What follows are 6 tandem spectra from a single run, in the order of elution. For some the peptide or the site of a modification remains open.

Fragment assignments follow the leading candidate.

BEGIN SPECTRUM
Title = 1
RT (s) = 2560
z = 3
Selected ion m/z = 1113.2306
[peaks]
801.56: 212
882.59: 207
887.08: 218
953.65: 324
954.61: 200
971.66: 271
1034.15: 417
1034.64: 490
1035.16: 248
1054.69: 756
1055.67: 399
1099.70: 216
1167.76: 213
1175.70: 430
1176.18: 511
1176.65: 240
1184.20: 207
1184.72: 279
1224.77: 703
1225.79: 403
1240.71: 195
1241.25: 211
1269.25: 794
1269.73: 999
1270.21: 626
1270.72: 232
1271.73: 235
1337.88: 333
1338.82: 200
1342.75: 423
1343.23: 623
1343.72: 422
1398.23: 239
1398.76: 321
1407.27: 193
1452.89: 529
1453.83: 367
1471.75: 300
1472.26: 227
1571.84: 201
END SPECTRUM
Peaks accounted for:
* 801.56 = b7
* 882.59 = y8
* 887.08 = b17^2
* 953.65 = y9
* 971.66 = b9
* 1034.15 = y20^2
* 1054.69 = y10
* 1055.67 = y10 iso1
* 1099.70 = b10
* 1167.76 = y11
* 1184.20 = y23^2 or b23-H2O^2
* 1224.77 = y12
* 1225.79 = y12 iso1
* 1240.71 = y24^2
* 1269.25 = y25^2
* 1271.73 = b12
* 1337.88 = y13
* 1338.82 = y13 iso1
* 1342.75 = y26^2
* 1452.89 = y14
* 1453.83 = y14 iso1
Potential peptides:
1) PVSIEQFGLQGDGAQNMIDLGITAEHVVEAAK - 0.90

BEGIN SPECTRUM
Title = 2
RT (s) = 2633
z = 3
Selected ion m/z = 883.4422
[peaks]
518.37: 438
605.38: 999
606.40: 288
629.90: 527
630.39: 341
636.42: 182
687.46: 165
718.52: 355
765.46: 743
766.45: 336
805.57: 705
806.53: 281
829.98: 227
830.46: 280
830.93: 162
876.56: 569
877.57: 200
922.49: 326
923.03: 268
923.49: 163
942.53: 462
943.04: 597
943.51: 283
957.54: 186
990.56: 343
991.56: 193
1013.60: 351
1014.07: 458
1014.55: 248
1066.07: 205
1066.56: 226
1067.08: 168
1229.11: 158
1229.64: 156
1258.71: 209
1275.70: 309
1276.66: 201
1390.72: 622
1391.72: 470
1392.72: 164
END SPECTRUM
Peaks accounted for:
* 518.37 = y4
* 605.38 = y5
* 606.40 = y5 iso1
* 629.90 = y12^2
* 636.42 = b5
* 687.46 = y13^2
* 718.52 = y6
* 765.46 = b6
* 766.45 = b6 iso1
* 805.57 = y7
* 806.53 = y7 iso1
* 829.98 = y16^2
* 876.56 = y8
* 877.57 = y8 iso1
* 922.49 = b17^2
* 942.53 = y18^2
* 990.56 = b8
* 991.56 = b8 iso1
* 1013.60 = b19-H2O^2
* 1066.07 = b20^2
* 1258.71 = y12
* 1275.70 = b11
* 1276.66 = b11 iso1
* 1390.72 = b12
* 1391.72 = b12 iso1
Potential peptides:
1) FLFLDEPQN[+0.9840]GLDPDGIASLSETLR - 0.85

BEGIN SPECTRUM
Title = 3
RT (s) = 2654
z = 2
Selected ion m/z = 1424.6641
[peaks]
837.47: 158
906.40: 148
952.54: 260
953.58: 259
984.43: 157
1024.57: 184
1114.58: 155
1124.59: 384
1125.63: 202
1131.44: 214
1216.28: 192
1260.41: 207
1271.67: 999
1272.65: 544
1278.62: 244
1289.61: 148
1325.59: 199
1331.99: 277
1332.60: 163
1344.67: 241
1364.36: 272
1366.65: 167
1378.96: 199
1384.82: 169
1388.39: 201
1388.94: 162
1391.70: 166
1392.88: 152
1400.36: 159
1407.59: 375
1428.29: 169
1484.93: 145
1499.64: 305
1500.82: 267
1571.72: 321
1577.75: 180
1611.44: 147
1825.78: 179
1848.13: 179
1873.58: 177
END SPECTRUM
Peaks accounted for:
* 837.47 = y7
* 952.54 = y8
* 984.43 = b9-H2O
* 1124.59 = y10
* 1125.63 = y10 iso1
* 1131.44 = b10
* 1260.41 = b11-H2O
* 1271.67 = y11
* 1272.65 = y11 iso1
* 1278.62 = b11
* 1332.60 = b12-NH3
* 1384.82 = y12
* 1499.64 = y13
* 1500.82 = y13 iso1
* 1577.75 = b14
* 1825.78 = b16
Potential peptides:
1) ENDEALSNEEFADIFTADKPVLFAY - 0.90

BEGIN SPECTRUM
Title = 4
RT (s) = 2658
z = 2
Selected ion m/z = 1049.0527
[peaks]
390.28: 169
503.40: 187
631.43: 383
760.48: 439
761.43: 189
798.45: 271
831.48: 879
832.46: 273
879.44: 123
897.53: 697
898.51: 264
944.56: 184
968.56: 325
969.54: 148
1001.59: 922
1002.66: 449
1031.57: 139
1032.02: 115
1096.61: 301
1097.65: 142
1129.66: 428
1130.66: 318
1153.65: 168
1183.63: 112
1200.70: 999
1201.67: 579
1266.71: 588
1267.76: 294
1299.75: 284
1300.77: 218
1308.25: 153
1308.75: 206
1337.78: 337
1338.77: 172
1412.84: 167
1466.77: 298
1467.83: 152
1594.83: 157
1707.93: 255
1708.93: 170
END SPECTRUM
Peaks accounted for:
* 390.28 = y3
* 503.40 = y4
* 631.43 = y5
* 760.48 = y6
* 761.43 = y6 iso1
* 798.45 = b8
* 831.48 = y7
* 832.46 = y7 iso1
* 879.44 = b9-H2O
* 897.53 = b9
* 898.51 = b9 iso1
* 944.56 = y8
* 968.56 = b10
* 969.54 = b10 iso1
* 1001.59 = y9
* 1002.66 = y9 iso1
* 1096.61 = b11
* 1097.65 = b11 iso1
* 1129.66 = y10
* 1130.66 = y10 iso1
* 1153.65 = b12
* 1183.63 = y11-NH3
* 1200.70 = y11
* 1201.67 = y11 iso1
* 1266.71 = b13
* 1267.76 = b13 iso1
* 1299.75 = y12
* 1300.77 = y12 iso1
* 1337.78 = b14
* 1338.77 = b14 iso1
* 1412.84 = y13
* 1466.77 = b15
* 1467.83 = b15 iso1
* 1594.83 = b16
* 1707.93 = b17
Potential peptides:
1) N[+0.9840]AALDAQLVAQGIAEQLTNR - 0.95

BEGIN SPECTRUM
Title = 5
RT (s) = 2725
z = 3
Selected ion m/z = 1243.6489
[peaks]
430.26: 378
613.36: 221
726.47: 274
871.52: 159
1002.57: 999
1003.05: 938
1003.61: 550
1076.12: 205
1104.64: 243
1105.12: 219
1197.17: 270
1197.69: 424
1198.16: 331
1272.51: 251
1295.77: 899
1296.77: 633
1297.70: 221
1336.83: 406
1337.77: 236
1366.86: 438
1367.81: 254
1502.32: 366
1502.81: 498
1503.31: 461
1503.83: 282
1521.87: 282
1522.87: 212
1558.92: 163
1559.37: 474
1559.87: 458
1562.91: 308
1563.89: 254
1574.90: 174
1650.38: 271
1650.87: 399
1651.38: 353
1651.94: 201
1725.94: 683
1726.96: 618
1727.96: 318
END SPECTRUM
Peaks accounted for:
* 430.26 = y4
* 613.36 = b6
* 726.47 = b7
* 871.52 = y9
* 1002.57 = y21^2
* 1076.12 = y22^2
* 1104.64 = y23^2
* 1197.17 = y25^2
* 1295.77 = y13
* 1296.77 = y13 iso1
* 1336.83 = b13
* 1337.77 = b13 iso1
* 1366.86 = y14
* 1367.81 = y14 iso1
* 1502.32 = y31^2
* 1521.87 = b15
* 1522.87 = b15 iso1
* 1558.92 = y32^2
* 1562.91 = y16
* 1563.89 = y16 iso1
* 1650.38 = b34^2
* 1725.94 = b17
* 1726.96 = b17 iso1
Potential peptides:
1) N[+0.9840]GVELVLPTDVVVNAGFPAGDTPVAPEVVAADAIPADK - 0.80

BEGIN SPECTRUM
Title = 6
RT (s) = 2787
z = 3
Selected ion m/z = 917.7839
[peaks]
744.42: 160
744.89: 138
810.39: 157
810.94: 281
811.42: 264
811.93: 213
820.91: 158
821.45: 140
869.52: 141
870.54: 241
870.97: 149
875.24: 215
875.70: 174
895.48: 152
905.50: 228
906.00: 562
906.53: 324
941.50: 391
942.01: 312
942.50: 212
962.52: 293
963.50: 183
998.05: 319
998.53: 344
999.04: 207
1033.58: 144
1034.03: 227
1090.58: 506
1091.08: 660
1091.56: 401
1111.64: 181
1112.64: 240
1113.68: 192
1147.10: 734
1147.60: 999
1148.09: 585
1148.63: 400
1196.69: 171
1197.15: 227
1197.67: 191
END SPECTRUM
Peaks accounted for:
* 744.42 = y8-NH3
* 820.91 = y16^2
* 870.54 = b10 or y17^2
* 895.48 = b18^2
* 905.50 = y10
* 906.00 = y18^2
* 941.50 = y19^2 or b11
* 962.52 = y11
* 963.50 = y11 iso1
* 998.05 = y20^2
* 1033.58 = y21^2
* 1090.58 = y22^2
* 1111.64 = b13
* 1147.10 = y23^2
* 1148.63 = y12
* 1196.69 = y24^2
Potential peptides:
1) GASGSVLNAIAAVMPELWGGSADLGGSNK plus a sodium ion in place of a proton (+21.982 Da), site not determined - 0.40

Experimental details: The study covers Bifidobacterium longum subsp. infantis and Bifidobacterium longum subsp. infantis ATCC 15697 = JCM 1222 = DSM 20088. The study tests whether Bifidobacterium longum subsp. infantis can use the nitrogen in N-acetylglucosamine (NAG), an amino sugar residue of human milk oligosaccharides, as a nitrogen source. The type strain was grown in modified MRS with complex nitrogen, L-cysteine only, or L-cysteine plus NAG, in triplicate. Some cultures carried 15N-labeled NAG or 15N-labeled L-cysteine so that incorporation into the proteome could be tracked and compared. The sample: strain: ATCC 15697 (UMA 272); material: cells; medium: modified MRS with L-cysteine 0.03% only; time: mid-exponential phase. Proteolysis was carried out with trypsin. Measured on Orbitrap Fusion. Fragment masses are of low resolution, good to about 0.5 m/z.